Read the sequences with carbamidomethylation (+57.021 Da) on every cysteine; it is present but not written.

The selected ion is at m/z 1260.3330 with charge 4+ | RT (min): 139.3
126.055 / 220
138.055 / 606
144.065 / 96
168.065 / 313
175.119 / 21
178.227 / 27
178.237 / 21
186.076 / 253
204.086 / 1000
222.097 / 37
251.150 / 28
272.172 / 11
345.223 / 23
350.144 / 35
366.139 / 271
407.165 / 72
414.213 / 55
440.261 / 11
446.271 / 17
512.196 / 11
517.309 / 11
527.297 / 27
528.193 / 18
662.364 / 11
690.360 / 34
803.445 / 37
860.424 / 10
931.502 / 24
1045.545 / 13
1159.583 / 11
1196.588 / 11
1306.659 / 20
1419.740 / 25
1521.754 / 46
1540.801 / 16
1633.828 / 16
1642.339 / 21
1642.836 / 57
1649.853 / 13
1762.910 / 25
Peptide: IHYLYLQNNFITELPVESFQNATGLR plus an N-glycan near 1956 Da; its composition is open, taking the precursor as the M+2 isotope peak (very likely)
Observed mass: 5037.303 Da
Peak identities: HexNAc fragment oxonium 138.055; HexNAc fragment oxonium 144.065; HexNAc-2H2O oxonium 168.065; y1 175.119; HexNAc-H2O oxonium 186.076; HexNAc oxonium 204.086; b2 251.150; y3 345.223; HexHexNAc oxonium 366.139; b3 414.213; y4 446.271; HexHexNAcFuc oxonium 512.196; y5 517.309; b4 527.297; Hex2HexNAc oxonium 528.193; a5 662.364; b5 690.360; b6 803.445; b7 931.502; b8 1045.545; b9 1159.583; b10 1306.659; b11 1419.740; Y0^2 1540.801; Y1^2 1642.339; Y1^2 isotope 1642.836; b14 1762.910

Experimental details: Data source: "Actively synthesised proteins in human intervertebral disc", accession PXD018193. The sample was taken from Homo sapiens. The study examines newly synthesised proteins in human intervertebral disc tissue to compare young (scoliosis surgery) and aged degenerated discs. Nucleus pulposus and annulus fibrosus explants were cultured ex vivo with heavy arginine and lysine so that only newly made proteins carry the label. The sample: material: annulus fibrosus; treatment: ex vivo explant culture with heavy arginine and lysine in hypoxia (1% oxygen); time: 7 days; medium: arginine- and lysine-free alpha-MEM with 10% dialysed FBS, Arg6 and Lys4. The sample was digested using trypsin. Fragmentation: HCD; instrument: Orbitrap Fusion Lumos.